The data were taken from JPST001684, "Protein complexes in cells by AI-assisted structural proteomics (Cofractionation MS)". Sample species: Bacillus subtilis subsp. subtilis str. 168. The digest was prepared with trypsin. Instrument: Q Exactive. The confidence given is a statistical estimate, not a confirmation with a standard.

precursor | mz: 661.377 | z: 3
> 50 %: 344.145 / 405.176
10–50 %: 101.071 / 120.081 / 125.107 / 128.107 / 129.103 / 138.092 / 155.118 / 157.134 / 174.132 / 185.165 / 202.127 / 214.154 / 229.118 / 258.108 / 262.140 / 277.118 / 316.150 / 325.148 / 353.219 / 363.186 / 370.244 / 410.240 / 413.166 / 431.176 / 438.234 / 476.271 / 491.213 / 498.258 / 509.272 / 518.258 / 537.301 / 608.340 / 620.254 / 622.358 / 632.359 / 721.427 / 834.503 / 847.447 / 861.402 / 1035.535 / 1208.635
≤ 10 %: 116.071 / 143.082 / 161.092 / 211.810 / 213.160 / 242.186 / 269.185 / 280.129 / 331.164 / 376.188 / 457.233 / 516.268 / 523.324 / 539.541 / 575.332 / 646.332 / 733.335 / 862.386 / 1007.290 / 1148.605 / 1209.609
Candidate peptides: {"VLN(-17.03)GLGIAIISTSQGVLTDK": 0.70, "anything else": 0.30}
Identified fragments: y10 (1035.535); y3 (363.186); y1-H2O (129.103); y12-H2O++ (622.358); b8 (721.427); y4 (476.271); y8 (847.447); y6 (632.359); y10-H2O++ (509.272); a2 (185.165); y2 (262.140); b9 (834.503); Q immonium (101.071); b6 (537.301); internal N(-17.03)GLG (325.148); y11 (1148.605); b2 (213.160); y5 (575.332)